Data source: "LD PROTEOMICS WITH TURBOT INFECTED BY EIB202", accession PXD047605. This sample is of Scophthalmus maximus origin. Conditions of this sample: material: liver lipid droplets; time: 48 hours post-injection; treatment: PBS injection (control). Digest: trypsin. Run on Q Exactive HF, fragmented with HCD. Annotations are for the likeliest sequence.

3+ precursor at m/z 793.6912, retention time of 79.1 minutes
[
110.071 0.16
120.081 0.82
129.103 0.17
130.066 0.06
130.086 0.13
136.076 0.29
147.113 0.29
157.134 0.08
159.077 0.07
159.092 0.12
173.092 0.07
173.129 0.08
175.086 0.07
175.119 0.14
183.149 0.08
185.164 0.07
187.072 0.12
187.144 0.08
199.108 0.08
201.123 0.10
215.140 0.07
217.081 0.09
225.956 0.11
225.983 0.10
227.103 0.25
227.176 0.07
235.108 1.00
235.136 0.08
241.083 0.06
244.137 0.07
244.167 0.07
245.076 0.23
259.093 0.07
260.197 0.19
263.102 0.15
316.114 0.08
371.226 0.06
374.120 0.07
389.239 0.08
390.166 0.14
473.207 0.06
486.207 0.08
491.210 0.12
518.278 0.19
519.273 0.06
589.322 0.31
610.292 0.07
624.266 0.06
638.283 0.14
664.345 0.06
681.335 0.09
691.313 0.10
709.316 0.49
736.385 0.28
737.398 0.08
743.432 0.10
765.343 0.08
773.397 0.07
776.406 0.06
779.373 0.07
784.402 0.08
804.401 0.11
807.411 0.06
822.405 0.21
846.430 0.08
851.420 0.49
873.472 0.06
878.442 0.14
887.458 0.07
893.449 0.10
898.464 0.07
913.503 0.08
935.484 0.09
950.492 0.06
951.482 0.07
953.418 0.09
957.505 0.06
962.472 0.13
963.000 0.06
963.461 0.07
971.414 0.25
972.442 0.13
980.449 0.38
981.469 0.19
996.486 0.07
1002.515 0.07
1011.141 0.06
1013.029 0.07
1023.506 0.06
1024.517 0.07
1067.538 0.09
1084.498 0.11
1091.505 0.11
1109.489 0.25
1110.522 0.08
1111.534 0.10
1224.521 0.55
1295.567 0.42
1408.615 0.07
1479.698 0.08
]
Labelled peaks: y1 at 147.113; y2 at 260.197; y3 at 389.239; y4 at 518.278; y5 at 589.322; y6 at 736.385; y7 at 851.420; y8 at 980.449; y9 at 1109.489; y10 at 1224.521; y11 at 1295.567; y13 at 1479.698; b2 at 263.102; b8 at 971.414; b9 at 1084.498; y1-H2O at 129.103; y1-NH3 at 130.086; y3-H2O at 371.226; y9-H2O at 1091.505; b8-H2O at 953.418; a2 at 235.108; internal AD-CO at 159.077; internal AD at 187.072; internal PE-CO at 199.108; internal DE-CO at 217.081; internal PE at 227.103; internal EE-H2O at 241.083; internal DE at 245.076; internal EE at 259.093; internal ADE at 316.114; internal DEE at 374.120; internal PEY at 390.166; internal PEYT at 491.210; internal PEYTF at 638.283; internal PEYTFA at 709.316; imm F at 120.081; imm Y at 136.076
Sequence: DFPEYTFAIADEEDFAEELK
Confidence: 99%
Elemental formula: C109H151N21O39 | Monoisotopic mass: 2378.0478 Da | Matched intensity: 62% | Backbone bonds with an ion: 14 of 19 | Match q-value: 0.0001 | Neutral mass: 2378.052 Da | Order taken from the database: D1-F2, P3-F7